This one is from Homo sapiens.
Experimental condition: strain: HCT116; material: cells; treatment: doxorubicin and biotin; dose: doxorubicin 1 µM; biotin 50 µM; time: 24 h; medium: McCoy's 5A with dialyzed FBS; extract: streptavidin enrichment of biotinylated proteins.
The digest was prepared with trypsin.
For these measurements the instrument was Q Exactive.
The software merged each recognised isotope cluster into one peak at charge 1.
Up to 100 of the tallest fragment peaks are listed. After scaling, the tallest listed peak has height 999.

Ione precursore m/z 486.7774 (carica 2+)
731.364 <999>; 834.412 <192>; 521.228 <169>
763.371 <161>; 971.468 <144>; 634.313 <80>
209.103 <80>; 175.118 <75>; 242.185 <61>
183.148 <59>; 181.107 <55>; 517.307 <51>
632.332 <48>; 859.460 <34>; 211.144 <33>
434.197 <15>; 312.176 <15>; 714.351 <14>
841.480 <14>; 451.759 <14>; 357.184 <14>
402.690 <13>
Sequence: LKPLSGSDR
Confidence: confident
Lower-ranked matches: nothing close
Calculated monoisotopic mass: 971.5400 Da
Precursor error: +0.3 ppm
Matched intensity: 66%
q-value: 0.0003
Neutral mass: 971.540 Da
Termini: one end was not made by the enzyme
Residues the ladder does not order: G6-D8
Peaks accounted for:
175.118 y1
183.148 int PL-CO
211.144 int PL
242.185 b2
357.184 y7-H2O²⁺
434.197 y4
521.228 y5
634.313 y6
731.364 y7
859.460 y8